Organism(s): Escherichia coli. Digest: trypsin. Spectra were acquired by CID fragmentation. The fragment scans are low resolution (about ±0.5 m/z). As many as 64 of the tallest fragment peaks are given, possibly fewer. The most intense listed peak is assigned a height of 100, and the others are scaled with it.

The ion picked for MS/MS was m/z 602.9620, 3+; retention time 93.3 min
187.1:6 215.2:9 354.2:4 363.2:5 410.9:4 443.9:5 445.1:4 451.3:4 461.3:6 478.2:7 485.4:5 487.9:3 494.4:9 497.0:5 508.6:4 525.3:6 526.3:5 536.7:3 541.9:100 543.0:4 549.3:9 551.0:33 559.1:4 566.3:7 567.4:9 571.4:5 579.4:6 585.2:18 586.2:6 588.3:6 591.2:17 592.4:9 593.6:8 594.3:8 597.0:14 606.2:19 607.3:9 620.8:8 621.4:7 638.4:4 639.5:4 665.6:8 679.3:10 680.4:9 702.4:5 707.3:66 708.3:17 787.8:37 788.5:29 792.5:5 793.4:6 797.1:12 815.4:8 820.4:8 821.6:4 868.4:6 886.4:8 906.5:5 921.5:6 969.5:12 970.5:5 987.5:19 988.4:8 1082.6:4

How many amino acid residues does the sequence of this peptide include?
17 residues.

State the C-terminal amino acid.
K, lysine.

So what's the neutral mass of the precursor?
1805.864 Da, which is the difference m/z − 1.00728 multiplied by 3.

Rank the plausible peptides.
TLDDWALATITGADSEK
Chance of being right: 99%
Next best: none

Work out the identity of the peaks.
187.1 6 a_2+
215.2 9 b_2+
354.2 4 y_7++
363.2 5 y_3+
410.9 4 y_8++
443.9 5 b_8++
445.1 4 b_4+
451.3 4 ?
461.3 6 ?
478.2 7 y_4+
485.4 5 ?
487.9 3 ?
494.4 9 b_9++
497.0 5 y_10++
508.6 4 ?
525.3 6 ?
526.3 5 ?
536.7 3 ?
541.9 100 b_10-H2O++
543.0 4 ?
549.3 9 y_5+
551.0 33 b_10++
559.1 4 ?
566.3 7 ?
567.4 9 ?
571.4 5 ?
579.4 6 ?
585.2 18 ?
586.2 6 ?
588.3 6 y_6-H2O+
591.2 17 ?
592.4 9 ?
593.6 8 ?
594.3 8 ?
597.0 14 precursor-H2O+++
606.2 19 y_6+
607.3 9 y_6+ iso1
620.8 8 b_12-H2O++
621.4 7 ?
638.4 4 ?
639.5 4 ?
665.6 8 ?
679.3 10 ?
680.4 9 ?
702.4 5 b_6+
707.3 66 y_7+
708.3 17 y_7+ iso1
787.8 37 y_15-H2O++
788.5 29 ?
792.5 5 ?
793.4 6 ?
797.1 12 y_15++
815.4 8 b_7+
820.4 8 y_8+
821.6 4 y_8+ iso1
868.4 6 b_8-H2O+
886.4 8 b_8+
906.5 5 ?
921.5 6 y_9+
969.5 12 b_9-H2O+
970.5 5 b_9-H2O+ iso1
987.5 19 b_9+
988.4 8 b_9+ iso1
1082.6 4 b_10-H2O+

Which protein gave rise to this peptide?
tRNA-modifying protein YgfZ (ygfZ, Q8XD41), residues 23 to 39.

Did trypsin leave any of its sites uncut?
None were missed.

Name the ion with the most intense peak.
The ion observed at m/z 541.9 is b_10-H2O++. It represents the first 10 residues (TLDDWALATI), charge 2+ after loss of water.

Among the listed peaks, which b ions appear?
b2, b4, b6, b7, b8, b9 and b10.